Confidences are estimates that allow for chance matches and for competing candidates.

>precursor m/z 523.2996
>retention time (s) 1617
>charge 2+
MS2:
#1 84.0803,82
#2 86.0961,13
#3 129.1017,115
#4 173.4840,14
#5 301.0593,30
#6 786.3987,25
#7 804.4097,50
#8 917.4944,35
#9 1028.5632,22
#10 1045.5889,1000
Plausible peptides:
- KLTAENEKL [probable, 90%]
Chemical formula: C45H80N12O16
Monoisotopic mass: 1044.5815 Da
Bonds covered: 3 of 8
Taxon: Homo sapiens
Measured neutral mass: 1044.585 Da
Order not shown by the fragments: T3-E7, K8-L9
Peak identities: 804.4097: y7 | 917.4944: y8 | 786.3987: b7 | 1045.5889: parent | 84.0803: K-NH3 immonium | 86.0961: L/I immonium

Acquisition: Organism(s): Homo sapiens. Experimental condition: run type: fraction series; strain: SK-N-MC expressing HLA-A*02:01; material: cells; health: Ewing sarcoma; treatment: untreated; extract: HLA class I peptides (bb7.2 immunoprecipitation); fraction: 3. Data were acquired on peptides that had not been treated with a protease. Source instrument: Orbitrap Fusion.